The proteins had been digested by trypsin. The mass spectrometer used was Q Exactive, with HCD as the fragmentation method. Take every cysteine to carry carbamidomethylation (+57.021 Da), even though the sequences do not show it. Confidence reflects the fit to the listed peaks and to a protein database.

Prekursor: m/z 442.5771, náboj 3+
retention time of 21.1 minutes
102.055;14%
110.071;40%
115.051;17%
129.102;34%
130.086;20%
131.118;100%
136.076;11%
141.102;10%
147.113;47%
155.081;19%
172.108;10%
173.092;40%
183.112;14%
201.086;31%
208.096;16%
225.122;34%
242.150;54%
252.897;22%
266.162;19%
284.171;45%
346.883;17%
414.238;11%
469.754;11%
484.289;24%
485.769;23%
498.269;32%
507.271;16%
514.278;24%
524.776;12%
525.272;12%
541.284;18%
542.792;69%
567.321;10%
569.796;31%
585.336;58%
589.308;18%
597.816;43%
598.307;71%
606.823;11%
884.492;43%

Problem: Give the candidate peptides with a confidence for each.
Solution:
  LQAEGK[+114.0429]TSLHK (99%)

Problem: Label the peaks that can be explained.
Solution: 598.307 is y10-NH3²⁺, 542.792 is y9²⁺, 585.336 is y5, 242.150 is b2, 147.113 is y1, 284.171 is y2, 884.492 is y7, 597.816 is y10-H2O²⁺, 173.092 is int(AE-CO), 110.071 is imm. H, 225.122 is b2-NH3, 129.102 is y1-H2O, 498.269 is y8-H2O²⁺, 201.086 is int(AE), 484.289 is y4, 130.086 is y1-NH3, 266.162 is y2-H2O, 507.271 is y8²⁺, 102.055 is imm. E, 414.238 is y6²⁺, 606.823 is y10²⁺, 567.321 is y5-H2O

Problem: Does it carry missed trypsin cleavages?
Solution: Zero.

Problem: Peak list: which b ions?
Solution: b2.